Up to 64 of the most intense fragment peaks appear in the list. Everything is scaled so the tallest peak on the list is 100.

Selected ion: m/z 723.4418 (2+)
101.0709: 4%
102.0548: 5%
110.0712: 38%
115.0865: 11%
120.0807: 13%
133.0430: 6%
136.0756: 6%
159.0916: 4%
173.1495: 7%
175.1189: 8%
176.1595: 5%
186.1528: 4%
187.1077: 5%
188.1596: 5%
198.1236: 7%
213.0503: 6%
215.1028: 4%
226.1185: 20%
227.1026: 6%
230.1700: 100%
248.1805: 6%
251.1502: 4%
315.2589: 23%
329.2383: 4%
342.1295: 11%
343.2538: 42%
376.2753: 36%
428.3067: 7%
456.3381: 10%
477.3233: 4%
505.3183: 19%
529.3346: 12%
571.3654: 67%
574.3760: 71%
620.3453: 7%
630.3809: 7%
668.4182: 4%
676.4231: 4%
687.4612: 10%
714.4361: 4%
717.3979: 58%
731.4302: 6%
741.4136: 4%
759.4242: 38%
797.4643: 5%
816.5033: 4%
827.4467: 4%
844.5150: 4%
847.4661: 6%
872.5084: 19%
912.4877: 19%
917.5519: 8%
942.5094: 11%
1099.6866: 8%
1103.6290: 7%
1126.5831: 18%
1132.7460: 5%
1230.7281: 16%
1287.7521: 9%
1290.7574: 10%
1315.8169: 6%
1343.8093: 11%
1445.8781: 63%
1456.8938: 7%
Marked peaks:
376.2753 → y(1) +K[TMT6plex]
477.3233 → y(2) +T
574.3760 → y(3) +P
687.4612 → y(4) +I
816.5033 → y(5) +E
917.5519 → y(6) +T
1103.6290 → y(7) +W
343.2538 → b(1) +[TMT6plex]-L
529.3346 → b(2) +W
630.3809 → b(3) +T
759.4242 → b(4) +E
872.5084 → b(5) +I
741.4136 → b(4)-H2O
315.2589 → a(1)
731.4302 → a(4)
844.5150 → a(5)
714.4361 → precursor-H2O++
1445.8781 → precursor
102.0548 → imm E
159.0916 → imm W
230.1700 → cleaved tag
Match: [TMT6plex]-LWTEIPTK[TMT6plex] [99%]
Mods: a TMT 6/10/11-plex tag on the N-terminus and a TMT 6/10/11-plex tag on K8; Mass error: -0.3 ppm; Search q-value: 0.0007; Order not fixed by the main ion series: none

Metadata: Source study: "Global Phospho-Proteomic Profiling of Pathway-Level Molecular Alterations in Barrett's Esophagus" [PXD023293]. Taxon: Homo sapiens. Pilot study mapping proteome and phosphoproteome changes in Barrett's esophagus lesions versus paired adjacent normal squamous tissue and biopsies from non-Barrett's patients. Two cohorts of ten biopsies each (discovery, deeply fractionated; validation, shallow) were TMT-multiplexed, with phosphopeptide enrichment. Sample details: material: esophageal biopsy; multiplexed: Barrett's esophagus, paired adjacent normal and non-Barrett's control biopsies. Peptides were produced with trypsin as the protease. Acquisition was done on Q Exactive HF-X. Charge deconvolution was applied to those fragments whose charge was readable.